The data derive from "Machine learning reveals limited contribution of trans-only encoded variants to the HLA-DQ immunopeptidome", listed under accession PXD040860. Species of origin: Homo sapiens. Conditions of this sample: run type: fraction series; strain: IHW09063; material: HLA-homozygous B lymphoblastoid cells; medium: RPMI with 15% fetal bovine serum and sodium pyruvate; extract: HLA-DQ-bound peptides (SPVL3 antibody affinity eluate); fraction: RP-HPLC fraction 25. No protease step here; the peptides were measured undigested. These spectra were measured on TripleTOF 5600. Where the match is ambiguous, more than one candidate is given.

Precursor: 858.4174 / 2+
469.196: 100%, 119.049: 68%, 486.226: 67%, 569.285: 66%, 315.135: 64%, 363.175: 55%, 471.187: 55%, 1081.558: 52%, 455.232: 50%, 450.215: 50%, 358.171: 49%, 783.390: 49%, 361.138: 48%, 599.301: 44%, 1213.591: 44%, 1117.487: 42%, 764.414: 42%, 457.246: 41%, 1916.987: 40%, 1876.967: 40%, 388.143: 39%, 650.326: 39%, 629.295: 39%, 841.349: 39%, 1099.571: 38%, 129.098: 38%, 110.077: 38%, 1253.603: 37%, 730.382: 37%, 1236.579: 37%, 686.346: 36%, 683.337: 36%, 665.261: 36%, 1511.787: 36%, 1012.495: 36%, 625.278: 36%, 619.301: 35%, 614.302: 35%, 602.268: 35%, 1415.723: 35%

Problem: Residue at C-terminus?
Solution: D (aspartate).

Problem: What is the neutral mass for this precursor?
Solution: M = (m/z − 1.00728) × 2 = 1714.820 Da.

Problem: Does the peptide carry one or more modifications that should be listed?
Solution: The answer is no.

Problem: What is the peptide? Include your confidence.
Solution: QDLELSWNLNGLQAD
Chance of being right: 0.99

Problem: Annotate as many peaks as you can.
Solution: 315.135 [y3-H2O]; 358.171 [DLE internal]; 469.196 [b4-NH3]; 486.226 [b4]; 599.301 [b5]; 686.346 [b6]; 730.382 [y7]; 1012.495 [y9-H2O]; 1081.558 [b9-H2O]; 1099.571 [b9]; 1117.487 [y10]; 1213.591 [b10]; 1253.603 [b11-NH3]; 1511.787 [b13]

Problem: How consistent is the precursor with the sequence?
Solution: The theoretical m/z is 858.4154, which gives an error of +2.3 ppm.

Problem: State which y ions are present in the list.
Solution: y7 and y10.

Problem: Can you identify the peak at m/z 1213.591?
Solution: mz=1213.591; ion=b10; description=the first 10 residues (QDLELSWNLN), charge 1+